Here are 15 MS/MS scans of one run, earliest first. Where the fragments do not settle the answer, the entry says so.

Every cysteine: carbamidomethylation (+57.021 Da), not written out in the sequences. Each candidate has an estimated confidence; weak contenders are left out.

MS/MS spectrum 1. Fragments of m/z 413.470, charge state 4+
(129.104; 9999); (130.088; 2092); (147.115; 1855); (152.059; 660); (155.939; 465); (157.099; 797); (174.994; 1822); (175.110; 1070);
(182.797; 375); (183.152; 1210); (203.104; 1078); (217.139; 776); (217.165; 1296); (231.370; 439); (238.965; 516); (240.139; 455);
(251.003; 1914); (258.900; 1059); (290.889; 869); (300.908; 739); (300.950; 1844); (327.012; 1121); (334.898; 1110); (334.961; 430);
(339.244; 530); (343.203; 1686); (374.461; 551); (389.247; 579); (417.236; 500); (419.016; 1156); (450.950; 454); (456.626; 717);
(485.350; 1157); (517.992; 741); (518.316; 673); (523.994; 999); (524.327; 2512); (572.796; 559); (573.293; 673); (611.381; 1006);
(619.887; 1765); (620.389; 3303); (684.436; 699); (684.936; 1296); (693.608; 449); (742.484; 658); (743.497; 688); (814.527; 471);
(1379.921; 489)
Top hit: none found

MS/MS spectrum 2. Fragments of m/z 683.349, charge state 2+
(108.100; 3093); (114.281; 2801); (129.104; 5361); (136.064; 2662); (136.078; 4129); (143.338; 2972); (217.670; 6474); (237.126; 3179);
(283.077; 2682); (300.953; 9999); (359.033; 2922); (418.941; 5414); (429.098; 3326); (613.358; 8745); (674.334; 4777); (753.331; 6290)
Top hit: KSYQMDPANRR
Confidence: doubtful, 35%
Other possibilities: other (leaning, 65%)
Annotation:
(108.100; 3093) "?"; (114.281; 2801) "?"; (129.104; 5361) "?"; (136.064; 2662) "?"; (136.078; 4129) "Y immonium"; (143.338; 2972) "?"; (217.670; 6474) "?"; (237.126; 3179) "?";
(283.077; 2682) "?"; (300.953; 9999) "?"; (359.033; 2922) "?"; (418.941; 5414) "?"; (429.098; 3326) "?"; (613.358; 8745) "y5"; (674.334; 4777) "precursor-H2O^2+"; (753.331; 6290) "b6"

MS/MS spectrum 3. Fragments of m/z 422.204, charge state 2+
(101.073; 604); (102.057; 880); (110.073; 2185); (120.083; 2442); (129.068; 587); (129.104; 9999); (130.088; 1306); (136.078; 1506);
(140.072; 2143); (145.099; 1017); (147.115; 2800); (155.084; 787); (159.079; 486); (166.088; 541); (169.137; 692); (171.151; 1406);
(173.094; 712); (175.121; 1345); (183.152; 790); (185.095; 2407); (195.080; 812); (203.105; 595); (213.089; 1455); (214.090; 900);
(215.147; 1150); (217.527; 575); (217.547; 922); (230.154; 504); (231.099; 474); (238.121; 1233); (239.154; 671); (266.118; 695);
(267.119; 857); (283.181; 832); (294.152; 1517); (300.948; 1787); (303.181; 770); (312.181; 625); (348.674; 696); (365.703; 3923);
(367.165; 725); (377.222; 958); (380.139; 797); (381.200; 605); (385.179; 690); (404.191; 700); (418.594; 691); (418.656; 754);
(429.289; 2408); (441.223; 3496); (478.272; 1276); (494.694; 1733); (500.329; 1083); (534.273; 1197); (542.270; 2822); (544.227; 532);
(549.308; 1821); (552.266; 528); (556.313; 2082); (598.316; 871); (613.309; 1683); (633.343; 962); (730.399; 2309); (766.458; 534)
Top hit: ETATFM(ox)K
Confidence: fairly confident, 90%
Other possibilities: none close
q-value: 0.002
Taxon: Brochothrix thermosphacta
Annotation:
(101.073; 604) "?"; (102.057; 880) "a1"; (110.073; 2185) "?"; (120.083; 2442) "F immonium"; (129.068; 587) "?"; (129.104; 9999) "y1-H2O"; (130.088; 1306) "y1-NH3"; (136.078; 1506) "?";
(140.072; 2143) "?"; (145.099; 1017) "?"; (147.115; 2800) "y1"; (155.084; 787) "?"; (159.079; 486) "?"; (166.088; 541) "?"; (169.137; 692) "?"; (171.151; 1406) "?";
(173.094; 712) "?"; (175.121; 1345) "?"; (183.152; 790) "?"; (185.095; 2407) "?"; (195.080; 812) "?"; (203.105; 595) "a2"; (213.089; 1455) "b2-H2O"; (214.090; 900) "?";
(215.147; 1150) "?"; (217.527; 575) "?"; (217.547; 922) "?"; (230.154; 504) "y2-CH4SO"; (231.099; 474) "b2"; (238.121; 1233) "?"; (239.154; 671) "?"; (266.118; 695) "?";
(267.119; 857) "?"; (283.181; 832) "?"; (294.152; 1517) "y2"; (300.948; 1787) "?"; (303.181; 770) "?"; (312.181; 625) "?"; (348.674; 696) "y6-H2O^2+"; (365.703; 3923) "?";
(367.165; 725) "?"; (377.222; 958) "y3-CH4SO"; (380.139; 797) "?"; (381.200; 605) "?"; (385.179; 690) "b4-H2O"; (404.191; 700) "?"; (418.594; 691) "?"; (418.656; 754) "?";
(429.289; 2408) "?"; (441.223; 3496) "y3"; (478.272; 1276) "y4-CH4SO"; (494.694; 1733) "?"; (500.329; 1083) "?"; (534.273; 1197) "?"; (542.270; 2822) "y4"; (544.227; 532) "?";
(549.308; 1821) "y5-CH4SO"; (552.266; 528) "?"; (556.313; 2082) "?"; (598.316; 871) "?"; (613.309; 1683) "y5"; (633.343; 962) "?"; (730.399; 2309) "?"; (766.458; 534) "?"

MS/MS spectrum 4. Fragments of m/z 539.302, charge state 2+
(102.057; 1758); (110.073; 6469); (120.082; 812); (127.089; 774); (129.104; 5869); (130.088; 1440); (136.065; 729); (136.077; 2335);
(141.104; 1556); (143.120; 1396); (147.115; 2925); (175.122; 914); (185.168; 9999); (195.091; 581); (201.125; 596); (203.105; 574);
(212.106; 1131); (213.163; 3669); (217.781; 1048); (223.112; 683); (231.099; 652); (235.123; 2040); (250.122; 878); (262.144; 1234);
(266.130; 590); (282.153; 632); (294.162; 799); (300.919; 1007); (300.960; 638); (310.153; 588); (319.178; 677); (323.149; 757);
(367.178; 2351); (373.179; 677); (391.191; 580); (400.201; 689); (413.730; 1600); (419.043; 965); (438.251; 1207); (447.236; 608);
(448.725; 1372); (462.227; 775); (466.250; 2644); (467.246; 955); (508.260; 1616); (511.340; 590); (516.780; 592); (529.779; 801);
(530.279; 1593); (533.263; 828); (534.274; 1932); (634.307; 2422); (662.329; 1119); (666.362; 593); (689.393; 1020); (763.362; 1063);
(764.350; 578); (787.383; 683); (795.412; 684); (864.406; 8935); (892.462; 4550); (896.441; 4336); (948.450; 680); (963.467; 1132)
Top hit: not identified

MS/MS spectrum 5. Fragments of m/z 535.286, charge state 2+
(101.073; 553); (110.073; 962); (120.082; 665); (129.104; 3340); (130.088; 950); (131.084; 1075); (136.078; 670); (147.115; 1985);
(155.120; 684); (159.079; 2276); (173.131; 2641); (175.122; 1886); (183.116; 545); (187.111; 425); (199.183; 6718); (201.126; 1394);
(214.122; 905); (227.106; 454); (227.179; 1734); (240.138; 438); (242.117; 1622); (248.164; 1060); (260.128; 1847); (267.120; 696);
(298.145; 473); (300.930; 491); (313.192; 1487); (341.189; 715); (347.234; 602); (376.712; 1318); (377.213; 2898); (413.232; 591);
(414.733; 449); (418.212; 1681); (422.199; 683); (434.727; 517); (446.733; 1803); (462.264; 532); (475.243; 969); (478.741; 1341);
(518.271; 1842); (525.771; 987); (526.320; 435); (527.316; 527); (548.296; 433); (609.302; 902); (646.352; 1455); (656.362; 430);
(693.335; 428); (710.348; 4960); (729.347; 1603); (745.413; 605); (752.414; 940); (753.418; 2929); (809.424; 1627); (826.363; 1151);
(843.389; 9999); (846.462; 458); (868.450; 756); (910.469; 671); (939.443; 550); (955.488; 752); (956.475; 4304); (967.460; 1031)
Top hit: no peptide assigned

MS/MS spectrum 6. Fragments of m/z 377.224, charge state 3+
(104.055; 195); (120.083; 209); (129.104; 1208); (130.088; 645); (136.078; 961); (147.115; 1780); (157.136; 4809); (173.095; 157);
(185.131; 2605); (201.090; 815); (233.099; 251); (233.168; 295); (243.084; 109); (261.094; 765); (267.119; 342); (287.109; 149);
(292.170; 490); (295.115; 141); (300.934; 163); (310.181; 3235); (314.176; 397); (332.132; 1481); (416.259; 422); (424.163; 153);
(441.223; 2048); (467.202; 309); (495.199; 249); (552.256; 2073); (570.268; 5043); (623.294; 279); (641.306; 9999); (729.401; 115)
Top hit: no peptide assigned

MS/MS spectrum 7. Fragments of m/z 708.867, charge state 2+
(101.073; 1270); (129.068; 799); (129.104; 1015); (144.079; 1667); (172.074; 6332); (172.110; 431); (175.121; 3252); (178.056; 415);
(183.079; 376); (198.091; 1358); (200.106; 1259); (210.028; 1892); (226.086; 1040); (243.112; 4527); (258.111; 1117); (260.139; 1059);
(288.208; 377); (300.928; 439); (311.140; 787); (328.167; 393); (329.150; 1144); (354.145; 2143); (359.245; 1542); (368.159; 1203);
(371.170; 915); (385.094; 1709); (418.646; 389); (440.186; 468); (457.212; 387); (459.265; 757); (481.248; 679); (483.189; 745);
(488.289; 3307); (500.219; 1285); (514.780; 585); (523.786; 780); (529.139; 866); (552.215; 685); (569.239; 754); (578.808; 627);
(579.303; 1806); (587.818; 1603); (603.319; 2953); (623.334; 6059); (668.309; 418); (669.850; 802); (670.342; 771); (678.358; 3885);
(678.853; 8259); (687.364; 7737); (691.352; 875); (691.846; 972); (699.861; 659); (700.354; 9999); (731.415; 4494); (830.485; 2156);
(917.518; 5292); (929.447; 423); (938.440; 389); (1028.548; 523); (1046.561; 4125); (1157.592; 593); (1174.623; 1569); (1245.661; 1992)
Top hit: unidentified

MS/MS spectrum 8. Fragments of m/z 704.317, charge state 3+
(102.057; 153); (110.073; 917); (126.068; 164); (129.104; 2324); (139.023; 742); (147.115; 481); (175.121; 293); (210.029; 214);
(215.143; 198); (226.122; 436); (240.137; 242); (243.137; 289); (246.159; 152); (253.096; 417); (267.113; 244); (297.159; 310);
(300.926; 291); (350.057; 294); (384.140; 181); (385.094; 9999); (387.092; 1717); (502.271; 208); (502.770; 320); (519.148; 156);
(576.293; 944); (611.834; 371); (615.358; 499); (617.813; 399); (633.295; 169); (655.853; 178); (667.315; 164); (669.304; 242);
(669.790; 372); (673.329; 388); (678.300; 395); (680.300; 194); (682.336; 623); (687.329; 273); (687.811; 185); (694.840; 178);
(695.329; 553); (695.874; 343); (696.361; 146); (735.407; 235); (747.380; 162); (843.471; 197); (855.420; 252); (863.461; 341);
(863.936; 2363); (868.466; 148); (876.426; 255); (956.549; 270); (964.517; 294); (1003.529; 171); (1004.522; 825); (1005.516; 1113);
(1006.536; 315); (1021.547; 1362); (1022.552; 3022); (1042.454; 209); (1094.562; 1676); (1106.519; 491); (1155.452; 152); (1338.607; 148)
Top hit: not identified

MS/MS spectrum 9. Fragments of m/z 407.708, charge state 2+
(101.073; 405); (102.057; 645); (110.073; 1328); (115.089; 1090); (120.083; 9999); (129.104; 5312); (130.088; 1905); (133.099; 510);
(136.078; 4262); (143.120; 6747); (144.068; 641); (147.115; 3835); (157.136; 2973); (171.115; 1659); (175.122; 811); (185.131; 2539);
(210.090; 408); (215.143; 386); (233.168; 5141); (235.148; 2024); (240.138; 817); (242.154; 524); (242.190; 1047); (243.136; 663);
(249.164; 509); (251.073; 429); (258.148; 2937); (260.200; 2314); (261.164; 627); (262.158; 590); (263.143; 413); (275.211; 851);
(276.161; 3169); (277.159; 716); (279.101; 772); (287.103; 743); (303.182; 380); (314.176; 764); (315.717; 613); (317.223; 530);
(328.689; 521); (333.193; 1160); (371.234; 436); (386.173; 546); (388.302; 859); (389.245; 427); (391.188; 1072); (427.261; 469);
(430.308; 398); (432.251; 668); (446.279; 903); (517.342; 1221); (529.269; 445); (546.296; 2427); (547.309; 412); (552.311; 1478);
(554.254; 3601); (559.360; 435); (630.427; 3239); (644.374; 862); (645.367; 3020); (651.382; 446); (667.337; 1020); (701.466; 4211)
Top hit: no confident match

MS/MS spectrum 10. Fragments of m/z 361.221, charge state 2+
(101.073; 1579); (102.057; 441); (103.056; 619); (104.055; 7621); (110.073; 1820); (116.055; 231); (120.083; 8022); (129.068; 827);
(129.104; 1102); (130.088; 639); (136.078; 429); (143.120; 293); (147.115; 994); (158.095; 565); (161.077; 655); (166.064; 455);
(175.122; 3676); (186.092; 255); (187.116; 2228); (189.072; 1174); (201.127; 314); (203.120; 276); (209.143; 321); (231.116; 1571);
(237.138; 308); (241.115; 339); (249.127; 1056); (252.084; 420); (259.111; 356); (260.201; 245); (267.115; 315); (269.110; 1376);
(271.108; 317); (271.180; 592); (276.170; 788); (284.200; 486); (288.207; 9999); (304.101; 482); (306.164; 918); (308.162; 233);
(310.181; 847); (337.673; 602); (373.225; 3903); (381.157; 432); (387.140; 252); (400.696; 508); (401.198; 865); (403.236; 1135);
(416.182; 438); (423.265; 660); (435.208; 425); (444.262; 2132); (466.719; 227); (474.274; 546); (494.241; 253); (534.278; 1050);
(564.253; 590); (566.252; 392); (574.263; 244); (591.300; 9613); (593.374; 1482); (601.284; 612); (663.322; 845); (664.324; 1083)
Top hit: GAGLLYK
Confidence: doubtful, 35%
Other possibilities: AGIGYLK (doubtful, 10%); other (tentative, 55%)
Annotation (first sequence):
(101.073; 1579) "a2"; (102.057; 441) "?"; (103.056; 619) "?"; (104.055; 7621) "?"; (110.073; 1820) "?"; (116.055; 231) "?"; (120.083; 8022) "?"; (129.068; 827) "b2";
(129.104; 1102) "y1-H2O"; (130.088; 639) "y1-NH3"; (136.078; 429) "Y immonium"; (143.120; 293) "?"; (147.115; 994) "y1"; (158.095; 565) "a3"; (161.077; 655) "?"; (166.064; 455) "?";
(175.122; 3676) "?"; (186.092; 255) "b3"; (187.116; 2228) "?"; (189.072; 1174) "?"; (201.127; 314) "?"; (203.120; 276) "?"; (209.143; 321) "?"; (231.116; 1571) "?";
(237.138; 308) "?"; (241.115; 339) "?"; (249.127; 1056) "?"; (252.084; 420) "?"; (259.111; 356) "?"; (260.201; 245) "?"; (267.115; 315) "?"; (269.110; 1376) "?";
(271.108; 317) "?"; (271.180; 592) "?"; (276.170; 788) "?"; (284.200; 486) "?"; (288.207; 9999) "?"; (304.101; 482) "?"; (306.164; 918) "?"; (308.162; 233) "?";
(310.181; 847) "y2"; (337.673; 602) "?"; (373.225; 3903) "?"; (381.157; 432) "?"; (387.140; 252) "?"; (400.696; 508) "?"; (401.198; 865) "?"; (403.236; 1135) "?";
(416.182; 438) "?"; (423.265; 660) "y3"; (435.208; 425) "?"; (444.262; 2132) "?"; (466.719; 227) "?"; (474.274; 546) "?"; (494.241; 253) "?"; (534.278; 1050) "?";
(564.253; 590) "?"; (566.252; 392) "?"; (574.263; 244) "?"; (591.300; 9613) "?"; (593.374; 1482) "y5"; (601.284; 612) "?"; (663.322; 845) "?"; (664.324; 1083) "?"
Probably mixed in: FMHVEEMR (3+, m/z 360.17): 175.122 is y1, 306.164 is y2, 416.182 is b3, 435.208 is y3, 564.253 is y4, 663.322 is y5

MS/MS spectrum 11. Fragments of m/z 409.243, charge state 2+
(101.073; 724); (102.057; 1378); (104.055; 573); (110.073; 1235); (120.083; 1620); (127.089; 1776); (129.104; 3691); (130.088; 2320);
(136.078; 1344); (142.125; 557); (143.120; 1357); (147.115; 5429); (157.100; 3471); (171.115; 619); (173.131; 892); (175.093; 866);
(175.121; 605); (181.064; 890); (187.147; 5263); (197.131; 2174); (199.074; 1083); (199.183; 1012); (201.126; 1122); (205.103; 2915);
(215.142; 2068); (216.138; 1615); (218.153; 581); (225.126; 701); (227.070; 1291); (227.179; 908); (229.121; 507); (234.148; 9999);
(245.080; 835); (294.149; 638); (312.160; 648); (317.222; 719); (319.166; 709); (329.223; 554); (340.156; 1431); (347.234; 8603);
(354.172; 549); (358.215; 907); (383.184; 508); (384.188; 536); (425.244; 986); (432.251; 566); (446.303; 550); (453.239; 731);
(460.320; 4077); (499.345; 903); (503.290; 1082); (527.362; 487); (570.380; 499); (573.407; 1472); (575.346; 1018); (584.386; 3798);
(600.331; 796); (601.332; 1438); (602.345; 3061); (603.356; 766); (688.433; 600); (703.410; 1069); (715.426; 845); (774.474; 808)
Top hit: EDLLLSK
Confidence: confident, 98%
Other possibilities: none close
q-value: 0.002
Taxon: Brochothrix thermosphacta
Annotation:
(101.073; 724) "?"; (102.057; 1378) "a1"; (104.055; 573) "?"; (110.073; 1235) "?"; (120.083; 1620) "?"; (127.089; 1776) "?"; (129.104; 3691) "y1-H2O"; (130.088; 2320) "y1-NH3";
(136.078; 1344) "?"; (142.125; 557) "?"; (143.120; 1357) "?"; (147.115; 5429) "y1"; (157.100; 3471) "?"; (171.115; 619) "?"; (173.131; 892) "?"; (175.093; 866) "?";
(175.121; 605) "?"; (181.064; 890) "?"; (187.147; 5263) "?"; (197.131; 2174) "?"; (199.074; 1083) "?"; (199.183; 1012) "?"; (201.126; 1122) "?"; (205.103; 2915) "?";
(215.142; 2068) "?"; (216.138; 1615) "y2-H2O"; (218.153; 581) "?"; (225.126; 701) "?"; (227.070; 1291) "b2-H2O"; (227.179; 908) "?"; (229.121; 507) "?"; (234.148; 9999) "y2";
(245.080; 835) "b2"; (294.149; 638) "?"; (312.160; 648) "?"; (317.222; 719) "?"; (319.166; 709) "?"; (329.223; 554) "y3-H2O"; (340.156; 1431) "b3-H2O"; (347.234; 8603) "y3";
(354.172; 549) "?"; (358.215; 907) "?"; (383.184; 508) "?"; (384.188; 536) "?"; (425.244; 986) "?"; (432.251; 566) "?"; (446.303; 550) "?"; (453.239; 731) "b4-H2O";
(460.320; 4077) "y4"; (499.345; 903) "?"; (503.290; 1082) "?"; (527.362; 487) "?"; (570.380; 499) "?"; (573.407; 1472) "y5"; (575.346; 1018) "?"; (584.386; 3798) "?";
(600.331; 796) "?"; (601.332; 1438) "?"; (602.345; 3061) "?"; (603.356; 766) "?"; (688.433; 600) "y6"; (703.410; 1069) "?"; (715.426; 845) "?"; (774.474; 808) "?"

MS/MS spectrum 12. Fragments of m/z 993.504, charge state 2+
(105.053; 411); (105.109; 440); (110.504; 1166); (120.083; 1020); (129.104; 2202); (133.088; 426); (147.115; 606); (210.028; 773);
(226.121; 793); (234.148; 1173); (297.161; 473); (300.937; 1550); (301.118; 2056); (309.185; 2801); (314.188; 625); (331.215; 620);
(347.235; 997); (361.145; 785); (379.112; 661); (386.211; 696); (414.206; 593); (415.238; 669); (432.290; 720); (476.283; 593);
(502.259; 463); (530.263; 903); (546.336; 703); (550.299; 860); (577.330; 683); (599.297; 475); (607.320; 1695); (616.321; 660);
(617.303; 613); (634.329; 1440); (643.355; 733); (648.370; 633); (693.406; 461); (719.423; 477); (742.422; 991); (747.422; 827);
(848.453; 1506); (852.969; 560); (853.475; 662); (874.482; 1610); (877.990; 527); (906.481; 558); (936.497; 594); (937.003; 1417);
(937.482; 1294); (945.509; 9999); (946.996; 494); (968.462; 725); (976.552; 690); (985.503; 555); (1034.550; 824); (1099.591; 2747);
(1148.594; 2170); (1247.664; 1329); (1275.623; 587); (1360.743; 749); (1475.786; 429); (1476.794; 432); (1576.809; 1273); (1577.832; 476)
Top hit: no confident match

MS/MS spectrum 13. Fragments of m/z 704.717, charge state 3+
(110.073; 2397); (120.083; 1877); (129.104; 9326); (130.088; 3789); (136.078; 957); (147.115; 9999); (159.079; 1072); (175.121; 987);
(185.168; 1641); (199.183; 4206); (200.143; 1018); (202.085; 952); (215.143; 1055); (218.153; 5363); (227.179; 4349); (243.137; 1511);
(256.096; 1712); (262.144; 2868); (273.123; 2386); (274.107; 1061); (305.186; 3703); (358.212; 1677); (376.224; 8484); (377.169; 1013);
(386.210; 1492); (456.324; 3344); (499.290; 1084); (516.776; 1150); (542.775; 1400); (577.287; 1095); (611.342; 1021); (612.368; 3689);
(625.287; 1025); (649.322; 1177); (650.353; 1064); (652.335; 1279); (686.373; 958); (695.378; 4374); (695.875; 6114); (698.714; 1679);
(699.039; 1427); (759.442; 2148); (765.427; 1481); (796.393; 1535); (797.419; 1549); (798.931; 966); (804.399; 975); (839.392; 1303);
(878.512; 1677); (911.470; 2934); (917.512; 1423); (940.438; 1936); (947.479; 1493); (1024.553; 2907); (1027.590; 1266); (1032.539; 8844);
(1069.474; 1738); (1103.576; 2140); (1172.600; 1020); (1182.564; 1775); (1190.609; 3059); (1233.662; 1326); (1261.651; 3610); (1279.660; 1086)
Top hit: none found

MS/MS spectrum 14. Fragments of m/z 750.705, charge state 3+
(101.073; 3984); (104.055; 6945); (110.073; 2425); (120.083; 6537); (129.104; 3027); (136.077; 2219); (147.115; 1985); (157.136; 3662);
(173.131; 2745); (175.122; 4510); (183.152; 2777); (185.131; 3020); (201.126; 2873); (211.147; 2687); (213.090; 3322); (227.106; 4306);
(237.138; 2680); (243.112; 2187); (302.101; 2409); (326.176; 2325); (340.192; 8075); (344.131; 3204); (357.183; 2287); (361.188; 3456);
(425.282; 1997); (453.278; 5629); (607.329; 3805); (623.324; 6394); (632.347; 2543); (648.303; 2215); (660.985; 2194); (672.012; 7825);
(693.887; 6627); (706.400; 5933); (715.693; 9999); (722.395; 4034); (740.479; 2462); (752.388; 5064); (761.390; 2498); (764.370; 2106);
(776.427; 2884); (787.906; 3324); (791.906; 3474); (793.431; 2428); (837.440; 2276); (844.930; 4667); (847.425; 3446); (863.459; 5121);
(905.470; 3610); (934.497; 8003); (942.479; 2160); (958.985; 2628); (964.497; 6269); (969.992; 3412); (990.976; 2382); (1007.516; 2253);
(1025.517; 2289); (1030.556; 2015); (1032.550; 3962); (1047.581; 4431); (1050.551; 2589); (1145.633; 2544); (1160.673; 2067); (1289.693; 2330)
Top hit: no confident match

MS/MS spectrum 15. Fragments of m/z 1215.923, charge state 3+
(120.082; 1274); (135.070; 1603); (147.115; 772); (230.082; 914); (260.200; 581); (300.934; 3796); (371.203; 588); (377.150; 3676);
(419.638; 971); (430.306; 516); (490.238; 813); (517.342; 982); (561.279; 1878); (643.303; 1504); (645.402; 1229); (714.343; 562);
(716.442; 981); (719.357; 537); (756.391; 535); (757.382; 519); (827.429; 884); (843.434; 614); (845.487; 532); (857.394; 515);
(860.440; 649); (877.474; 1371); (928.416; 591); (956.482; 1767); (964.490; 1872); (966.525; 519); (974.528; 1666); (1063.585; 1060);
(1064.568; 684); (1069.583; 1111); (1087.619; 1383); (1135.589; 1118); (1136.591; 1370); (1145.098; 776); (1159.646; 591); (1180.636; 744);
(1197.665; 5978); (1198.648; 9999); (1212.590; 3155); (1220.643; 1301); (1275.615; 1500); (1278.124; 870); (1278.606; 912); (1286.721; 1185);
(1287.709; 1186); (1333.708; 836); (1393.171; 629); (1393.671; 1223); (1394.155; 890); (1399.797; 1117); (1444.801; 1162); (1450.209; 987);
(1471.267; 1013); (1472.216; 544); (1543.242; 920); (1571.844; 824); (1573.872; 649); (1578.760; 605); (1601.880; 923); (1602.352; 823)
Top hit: unknown

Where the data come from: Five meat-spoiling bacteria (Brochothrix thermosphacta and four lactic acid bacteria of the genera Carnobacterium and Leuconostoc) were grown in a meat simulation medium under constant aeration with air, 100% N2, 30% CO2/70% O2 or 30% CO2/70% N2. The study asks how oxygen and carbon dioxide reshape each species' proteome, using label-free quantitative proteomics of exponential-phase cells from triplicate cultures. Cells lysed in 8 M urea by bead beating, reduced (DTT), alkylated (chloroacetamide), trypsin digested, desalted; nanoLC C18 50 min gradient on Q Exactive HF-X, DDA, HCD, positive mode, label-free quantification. The sample: material: bacterial cells; medium: meat simulation medium; time: exponential growth phase. Digested with trypsin. The instrument in this experiment was Q Exactive HF-X; ions were fragmented by HCD.